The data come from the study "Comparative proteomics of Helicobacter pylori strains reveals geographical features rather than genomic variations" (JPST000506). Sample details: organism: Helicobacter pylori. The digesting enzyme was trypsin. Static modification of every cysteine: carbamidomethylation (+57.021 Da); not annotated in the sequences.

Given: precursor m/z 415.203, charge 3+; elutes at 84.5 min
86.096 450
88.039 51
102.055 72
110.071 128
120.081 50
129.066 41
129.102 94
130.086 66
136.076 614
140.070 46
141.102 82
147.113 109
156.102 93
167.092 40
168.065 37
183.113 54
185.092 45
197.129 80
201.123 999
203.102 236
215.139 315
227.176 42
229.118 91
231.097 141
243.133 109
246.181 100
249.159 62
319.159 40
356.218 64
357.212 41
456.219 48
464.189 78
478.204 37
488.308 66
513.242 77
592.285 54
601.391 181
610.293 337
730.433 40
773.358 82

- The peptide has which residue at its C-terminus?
  Lysine [K].

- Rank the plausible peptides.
  DIEIYPGHGDK
How sure: firm, 99%

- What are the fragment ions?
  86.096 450 imm(L/I)
88.039 51 a1
102.055 72 imm(E)
110.071 128 imm(H)
120.081 50 unknown
129.066 41 unknown
129.102 94 y1-H2O
130.086 66 y1-NH3
136.076 614 imm(Y)
140.070 46 unknown
141.102 82 unknown
147.113 109 y1
156.102 93 unknown
167.092 40 unknown
168.065 37 unknown
183.113 54 unknown
185.092 45 unknown
197.129 80 unknown
201.123 999 a2
203.102 236 unknown
215.139 315 internal-IE-CO
227.176 42 unknown
229.118 91 b2
231.097 141 unknown
243.133 109 internal-IE
246.181 100 unknown
249.159 62 unknown
319.159 40 y3
356.218 64 internal-IEI
357.212 41 unknown
456.219 48 y4
464.189 78 internal-PGHGD
478.204 37 unknown
488.308 66 unknown
513.242 77 y5
592.285 54 y6-H2O
601.391 181 unknown
610.293 337 y6
730.433 40 unknown
773.358 82 y7

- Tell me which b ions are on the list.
  b2.